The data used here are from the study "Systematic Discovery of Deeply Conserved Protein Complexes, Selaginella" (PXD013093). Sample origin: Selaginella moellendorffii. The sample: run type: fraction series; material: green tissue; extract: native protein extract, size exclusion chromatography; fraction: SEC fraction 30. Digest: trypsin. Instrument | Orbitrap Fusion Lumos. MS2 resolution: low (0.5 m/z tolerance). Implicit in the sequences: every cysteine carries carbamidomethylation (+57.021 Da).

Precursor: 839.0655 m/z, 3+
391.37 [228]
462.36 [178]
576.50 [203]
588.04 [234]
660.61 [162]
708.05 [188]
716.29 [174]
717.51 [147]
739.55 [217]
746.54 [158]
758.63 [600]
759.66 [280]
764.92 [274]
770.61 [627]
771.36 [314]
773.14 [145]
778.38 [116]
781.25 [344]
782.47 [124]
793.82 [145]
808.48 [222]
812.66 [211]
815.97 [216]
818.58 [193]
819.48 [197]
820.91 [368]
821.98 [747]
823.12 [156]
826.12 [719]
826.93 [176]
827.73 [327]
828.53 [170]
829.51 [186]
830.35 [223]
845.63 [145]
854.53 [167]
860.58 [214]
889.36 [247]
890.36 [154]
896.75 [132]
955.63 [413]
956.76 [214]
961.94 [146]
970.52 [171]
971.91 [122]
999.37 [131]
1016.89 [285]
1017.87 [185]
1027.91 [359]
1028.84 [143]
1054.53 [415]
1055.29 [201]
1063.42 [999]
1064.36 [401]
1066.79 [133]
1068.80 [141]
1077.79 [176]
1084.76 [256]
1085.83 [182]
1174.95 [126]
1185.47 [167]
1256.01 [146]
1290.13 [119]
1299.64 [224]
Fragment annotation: 391.37 is y3; 462.36 is y4; 576.50 is y5; 739.55 is y6; 746.54 is b6; 781.25 is b13^2+; 845.63 is b7; 889.36 is b15^2+; 955.63 is y8; 956.76 is y8 isotope; 970.52 is b16^2+; 1027.91 is b17^2+; 1063.42 is b18^2+; 1084.76 is y9; 1085.83 is y9 isotope; 1185.47 is b20^2+
What it could be:
1) YHFNAIVTEQDLEDTYNAPFK | highly likely, 90%
Formula: C115H163N27O37
Mass error: +1.7 ppm
Intensity explained: 28%
Backbone bonds with an ion: 9 of 20
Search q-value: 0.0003
Neutral mass: 2514.175 Da
Residues the ladder does not order: Y1-I6, T8-L12, D14-T15, P19-F20